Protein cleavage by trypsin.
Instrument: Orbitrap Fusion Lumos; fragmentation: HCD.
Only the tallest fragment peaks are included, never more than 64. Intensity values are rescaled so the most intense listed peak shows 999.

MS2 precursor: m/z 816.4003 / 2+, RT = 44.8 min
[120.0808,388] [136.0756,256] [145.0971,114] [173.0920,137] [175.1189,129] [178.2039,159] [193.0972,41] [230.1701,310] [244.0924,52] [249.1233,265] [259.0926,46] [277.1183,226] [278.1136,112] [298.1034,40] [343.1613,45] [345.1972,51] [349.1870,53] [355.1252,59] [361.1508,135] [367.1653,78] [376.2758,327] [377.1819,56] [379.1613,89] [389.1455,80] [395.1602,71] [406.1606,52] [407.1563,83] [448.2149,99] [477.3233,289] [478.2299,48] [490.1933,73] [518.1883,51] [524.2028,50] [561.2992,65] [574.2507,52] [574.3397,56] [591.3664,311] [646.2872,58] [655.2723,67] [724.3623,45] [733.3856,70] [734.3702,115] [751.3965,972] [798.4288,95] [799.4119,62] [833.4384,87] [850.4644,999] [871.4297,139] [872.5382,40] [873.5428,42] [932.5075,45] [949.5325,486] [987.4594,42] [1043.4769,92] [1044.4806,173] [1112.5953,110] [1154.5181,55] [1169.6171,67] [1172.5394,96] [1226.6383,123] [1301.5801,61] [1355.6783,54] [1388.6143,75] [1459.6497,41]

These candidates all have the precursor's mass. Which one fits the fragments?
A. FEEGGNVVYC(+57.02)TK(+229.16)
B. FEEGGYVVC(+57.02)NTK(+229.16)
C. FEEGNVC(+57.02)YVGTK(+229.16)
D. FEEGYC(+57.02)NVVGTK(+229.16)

B, i.e. FEEGGYVVC(+57.02)NTK(+229.16). A count of matched b and y ions gives 8 for A, 12 for B, 7 for C and 7 for D.

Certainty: 99%
Interpreted peaks: 120.0808 = immonium F, 136.0756 = immonium Y, 230.1701 = whole tag, 244.0924 = int. EGG, 249.1233 = a2, 259.0926 = int. EE, 277.1183 = b2, 278.1136 = int. GGY, 376.2758 = y1, 377.1819 = int. GGYV, 406.1606 = b3, 407.1563 = int. EGGY, 477.3233 = y2, 574.3397 = y3-NH3, 591.3664 = y3, 733.3856 = y4-H2O, 734.3702 = y4-NH3, 751.3965 = y4, 833.4384 = y5-NH3, 850.4644 = y5, 932.5075 = y6-NH3, 949.5325 = y6, 1112.5953 = y7, 1169.6171 = y8, 1226.6383 = y9, 1355.6783 = y10